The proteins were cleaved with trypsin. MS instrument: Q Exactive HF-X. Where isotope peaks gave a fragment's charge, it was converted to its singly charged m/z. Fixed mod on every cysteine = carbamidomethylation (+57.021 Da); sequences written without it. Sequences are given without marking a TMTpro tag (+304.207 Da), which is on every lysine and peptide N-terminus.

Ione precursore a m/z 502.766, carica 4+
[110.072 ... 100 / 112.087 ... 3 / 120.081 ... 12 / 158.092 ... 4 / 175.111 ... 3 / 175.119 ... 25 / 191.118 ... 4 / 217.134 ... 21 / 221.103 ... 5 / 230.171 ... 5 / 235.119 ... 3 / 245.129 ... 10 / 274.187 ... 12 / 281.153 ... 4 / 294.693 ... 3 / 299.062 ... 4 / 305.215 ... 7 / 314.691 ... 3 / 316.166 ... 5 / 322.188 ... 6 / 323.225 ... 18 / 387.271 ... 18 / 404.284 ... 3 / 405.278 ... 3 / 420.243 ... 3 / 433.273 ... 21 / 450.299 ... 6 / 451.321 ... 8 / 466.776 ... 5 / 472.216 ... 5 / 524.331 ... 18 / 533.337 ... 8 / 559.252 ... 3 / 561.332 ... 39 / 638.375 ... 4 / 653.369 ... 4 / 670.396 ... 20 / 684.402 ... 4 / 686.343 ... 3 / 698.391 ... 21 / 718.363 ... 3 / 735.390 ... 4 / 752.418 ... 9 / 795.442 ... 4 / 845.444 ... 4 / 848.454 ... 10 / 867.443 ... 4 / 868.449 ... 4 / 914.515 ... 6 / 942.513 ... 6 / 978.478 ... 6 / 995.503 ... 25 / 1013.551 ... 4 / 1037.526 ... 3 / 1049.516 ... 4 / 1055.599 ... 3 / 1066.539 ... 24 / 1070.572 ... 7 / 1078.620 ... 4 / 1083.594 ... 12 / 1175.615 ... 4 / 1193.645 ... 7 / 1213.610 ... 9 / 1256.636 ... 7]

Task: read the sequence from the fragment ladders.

The 4+ precursor at m/z 502.766 corresponds to a neutral mass of 2007.035 Da.

y series read C-terminus first; origin at water plus a proton (19.018):
y1 175.119: +156.101 = R
y2 274.187: +99.068 = V
y3 387.271: +113.084 = L/I
y4 524.331: +137.060 = H
y5 638.375: +114.044 = N
y6 752.418: +114.043 = N
y7 867.443: +115.025 = perhaps D
y? 995.503: +128.060 = tentatively Q, or A + G, order unknown
y? 1066.539: +71.036 = A
y? 1213.610: +147.071 = F
MH+ minus the last y ion: 794.43 = a stretch of undetermined residues

b series, read from the N-terminus, beginning at a proton (1.007):
b1 433.273: +432.266 = Q with the terminal +304.21
b2 561.332: +128.059 = Q
b3 698.391: +137.059 = H
b4 795.442: +97.051 = P
b5 942.513: +147.071 = F
b6 1013.551: +71.038 = A
b7 1070.572: +57.021 = G
b? 1256.636: +186.064 = tentatively W, or A + D, or E + G, order unknown

Given the precursor mass, the b ion at 1070.572 and the y ion at 867.443 break bonds that are 71.03 apart: A

These steps get as far as QQHPFAGA[115.025 Da]NNHLVR, leaving the gaps open. L is written for L/I.

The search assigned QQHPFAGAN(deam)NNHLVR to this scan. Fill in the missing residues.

115.025 = N(deam) (calculated 115.027)
Calculated mass 2007.036 Da; observed 2007.035 Da.

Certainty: 0.99
Identified fragments: 175.119 = y(1); 274.187 = y(2); 387.271 = y(3); 524.331 = y(4); 638.375 = y(5); 752.418 = y(6); 867.443 = y(7); 995.503 = y(9); 1066.539 = y(10); 1213.610 = y(11); 433.273 = b(1); 561.332 = b(2); 698.391 = b(3); 795.442 = b(4); 942.513 = b(5); 1013.551 = b(6); 1070.572 = b(7); 1256.636 = b(9); 158.092 = y(1)-NH3; 735.390 = y(6)-NH3; 978.478 = y(9)-NH3; 1049.516 = y(10)-NH3; 405.278 = a(1); 533.337 = a(2); 670.396 = a(3); 914.515 = a(5); 217.134 = internal-PF-CO; 235.119 = internal-HP; 245.129 = internal-PF; 316.166 = internal-PFA; 559.252 = internal-PFAGAN(deam); 110.072 = immonium H; 112.087 = immonium R-NH3; 120.081 = immonium F; 305.215 = whole tag; 868.449 = y(7) M+1